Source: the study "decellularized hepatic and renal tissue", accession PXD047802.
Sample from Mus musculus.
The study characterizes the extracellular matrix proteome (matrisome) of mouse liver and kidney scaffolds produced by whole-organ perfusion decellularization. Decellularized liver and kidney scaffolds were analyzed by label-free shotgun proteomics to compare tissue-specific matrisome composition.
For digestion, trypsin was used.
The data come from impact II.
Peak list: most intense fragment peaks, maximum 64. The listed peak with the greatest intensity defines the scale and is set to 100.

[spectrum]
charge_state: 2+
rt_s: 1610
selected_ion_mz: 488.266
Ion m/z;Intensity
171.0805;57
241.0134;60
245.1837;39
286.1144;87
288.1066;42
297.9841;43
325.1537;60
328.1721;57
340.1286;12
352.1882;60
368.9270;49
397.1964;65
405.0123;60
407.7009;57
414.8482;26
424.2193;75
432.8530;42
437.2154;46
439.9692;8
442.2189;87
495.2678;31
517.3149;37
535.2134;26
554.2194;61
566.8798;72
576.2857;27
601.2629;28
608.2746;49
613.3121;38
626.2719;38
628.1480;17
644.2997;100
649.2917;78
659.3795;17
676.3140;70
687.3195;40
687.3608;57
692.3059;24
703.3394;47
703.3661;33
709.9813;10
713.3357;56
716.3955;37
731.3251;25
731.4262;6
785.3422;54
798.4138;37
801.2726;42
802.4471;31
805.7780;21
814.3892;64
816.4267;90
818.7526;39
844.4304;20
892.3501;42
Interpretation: RGNNTTSLL
Match probability: 70%
Measured neutral mass: 974.517 Da
Assignments: 245.1837 = y2 | 328.1721 = b3 | 442.2189 = b4 | 644.2997 = b6 | 844.4304 = b8 | 713.3357 = b7-H2O | 816.4267 = a8